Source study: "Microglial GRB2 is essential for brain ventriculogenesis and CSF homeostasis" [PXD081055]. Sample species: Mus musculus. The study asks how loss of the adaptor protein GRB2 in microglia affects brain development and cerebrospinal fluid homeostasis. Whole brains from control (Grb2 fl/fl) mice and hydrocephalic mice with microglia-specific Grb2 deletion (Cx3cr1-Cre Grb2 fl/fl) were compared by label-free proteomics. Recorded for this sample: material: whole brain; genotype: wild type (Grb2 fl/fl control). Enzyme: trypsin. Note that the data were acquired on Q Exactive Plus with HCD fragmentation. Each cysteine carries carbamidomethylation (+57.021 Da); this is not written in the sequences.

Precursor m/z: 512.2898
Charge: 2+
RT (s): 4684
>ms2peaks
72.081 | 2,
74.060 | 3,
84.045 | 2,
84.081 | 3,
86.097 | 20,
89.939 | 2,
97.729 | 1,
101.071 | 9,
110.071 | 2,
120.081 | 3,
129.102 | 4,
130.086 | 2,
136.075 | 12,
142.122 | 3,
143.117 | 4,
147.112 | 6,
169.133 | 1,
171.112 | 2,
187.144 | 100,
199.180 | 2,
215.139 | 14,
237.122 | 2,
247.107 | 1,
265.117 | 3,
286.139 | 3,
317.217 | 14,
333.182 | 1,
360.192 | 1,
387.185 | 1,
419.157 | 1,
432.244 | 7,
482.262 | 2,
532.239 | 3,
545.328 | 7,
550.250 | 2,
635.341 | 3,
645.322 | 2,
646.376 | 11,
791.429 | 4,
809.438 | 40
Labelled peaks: 74.060 = a1; 84.081 = K-NH3 immonium; 86.097 = L/I immonium; 129.102 = y1-H2O; 130.086 = y1-NH3; 136.075 = Y immonium; 143.117 = int(GL-CO); 147.112 = y1; 171.112 = int(GL); 187.144 = a2; 215.139 = b2; 237.122 = int(YT-CO); 247.107 = int(YT-H2O); 265.117 = int(YT); 286.139 = int(IDG); 317.217 = y3; 360.192 = b3-H2O; 387.185 = int(TIDG); 432.244 = y4; 545.328 = y5; 646.376 = y6; 791.429 = y7-H2O; 809.438 = y7
Proposed peptides: {"TIYTIDGLK": 0.99}
Formula: C47H78N10O15 | Matched intensity: 86% | Protein match: Serine/threonine-protein kinase DCLK1 (Dclk1, Q9JLM8) | Location: 107-115 | Measured neutral mass: 1022.565 Da | Residues whose order the peaks leave open: T1-I2, G7-L8